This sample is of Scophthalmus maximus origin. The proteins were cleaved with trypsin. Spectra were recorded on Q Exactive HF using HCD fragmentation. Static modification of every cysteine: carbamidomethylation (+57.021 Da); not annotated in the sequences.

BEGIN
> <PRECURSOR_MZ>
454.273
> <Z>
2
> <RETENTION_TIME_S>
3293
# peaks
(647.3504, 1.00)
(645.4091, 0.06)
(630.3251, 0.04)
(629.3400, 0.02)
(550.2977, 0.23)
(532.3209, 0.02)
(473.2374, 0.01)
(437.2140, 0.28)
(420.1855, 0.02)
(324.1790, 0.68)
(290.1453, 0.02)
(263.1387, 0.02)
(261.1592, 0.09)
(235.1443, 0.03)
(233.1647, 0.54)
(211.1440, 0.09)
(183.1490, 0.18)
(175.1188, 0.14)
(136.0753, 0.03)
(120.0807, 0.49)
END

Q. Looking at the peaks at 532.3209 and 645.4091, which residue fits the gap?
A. For a gap of 113.0882, the match is leucine or isoleucine (L/I), with residue mass 113.0841.

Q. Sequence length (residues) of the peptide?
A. It contains 7 residues.

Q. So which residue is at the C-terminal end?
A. Arginine (R)

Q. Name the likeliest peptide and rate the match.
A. YVLFPLR
Reliability: 95%
Competing matches: none in contention

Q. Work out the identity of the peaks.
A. {"imm(F)": 120.0807, "imm(Y)": 136.0753, "y1": 175.1188, "a2": 235.1443, "b2": 263.1387, "y4": 532.3209, "y5": 645.4091}

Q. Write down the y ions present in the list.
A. y1, y4 and y5.

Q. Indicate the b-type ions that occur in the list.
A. b2.

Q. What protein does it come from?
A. TELO2-interacting protein 1-like (F2P81_012011, A0A6A4SVK5), residues 89 to 95; the same sequence is also encoded elsewhere (other genes: 5).

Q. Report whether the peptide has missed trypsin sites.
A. No.